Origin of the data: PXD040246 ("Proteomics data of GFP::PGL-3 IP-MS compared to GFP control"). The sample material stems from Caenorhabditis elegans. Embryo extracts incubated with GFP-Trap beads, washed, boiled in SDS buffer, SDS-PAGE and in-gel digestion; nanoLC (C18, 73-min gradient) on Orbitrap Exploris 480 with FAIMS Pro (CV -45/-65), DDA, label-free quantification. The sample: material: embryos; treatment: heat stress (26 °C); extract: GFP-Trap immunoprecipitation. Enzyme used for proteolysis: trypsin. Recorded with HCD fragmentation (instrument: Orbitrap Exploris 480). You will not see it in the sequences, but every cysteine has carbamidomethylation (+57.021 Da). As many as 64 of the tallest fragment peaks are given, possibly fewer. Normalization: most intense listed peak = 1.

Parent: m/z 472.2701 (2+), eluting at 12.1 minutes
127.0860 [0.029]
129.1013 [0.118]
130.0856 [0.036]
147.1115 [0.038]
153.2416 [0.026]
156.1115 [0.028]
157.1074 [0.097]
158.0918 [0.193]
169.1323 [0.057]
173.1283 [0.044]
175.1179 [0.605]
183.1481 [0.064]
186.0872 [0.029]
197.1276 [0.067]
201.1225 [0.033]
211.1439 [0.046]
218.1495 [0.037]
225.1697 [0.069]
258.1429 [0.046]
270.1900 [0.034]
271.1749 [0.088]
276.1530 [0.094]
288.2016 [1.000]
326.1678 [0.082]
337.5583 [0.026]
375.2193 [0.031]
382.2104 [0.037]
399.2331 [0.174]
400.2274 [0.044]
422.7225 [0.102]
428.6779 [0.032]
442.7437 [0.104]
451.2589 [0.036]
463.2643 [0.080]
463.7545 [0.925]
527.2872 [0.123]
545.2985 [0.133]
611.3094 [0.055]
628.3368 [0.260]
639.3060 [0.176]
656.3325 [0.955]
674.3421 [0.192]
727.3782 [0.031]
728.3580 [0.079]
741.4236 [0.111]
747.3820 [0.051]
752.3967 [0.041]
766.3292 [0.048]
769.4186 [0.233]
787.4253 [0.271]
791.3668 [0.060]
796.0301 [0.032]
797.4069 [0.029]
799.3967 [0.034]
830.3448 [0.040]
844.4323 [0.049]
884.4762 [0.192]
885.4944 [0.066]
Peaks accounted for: 175.1179 -> y1 +R, 288.2016 -> y2 +L, 545.2985 -> y4 +QE, 674.3421 -> y5 +E, 787.4253 -> y6 +I, 270.1900 -> b2 +RI, 399.2331 -> b3 +E, 527.2872 -> b4 +Q, 656.3325 -> b5 +E, 769.4186 -> b6 +L, 157.1074 -> y1-H2O, 158.0918 -> y1-NH3, 271.1749 -> y2-NH3, 382.2104 -> b3-NH3, 639.3060 -> b5-NH3, 752.3967 -> b6-NH3, 628.3368 -> a5, 741.4236 -> a6, 463.2643 -> prec-H2O^2, 463.7545 -> prec-NH3^2
Suggested sequence: RIEQELR
P(correct): 0.99
Precursor error: +1.0 ppm
Explained intensity: 73%
Cleavages seen: 6 of 6
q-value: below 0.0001
Protein match: ATP-dependent RNA helicase cgh-1 (cgh-1, Q95YF3)
Taxon: Caenorhabditis elegans
Observed mass: 942.526 Da
Stretches of unproven order: none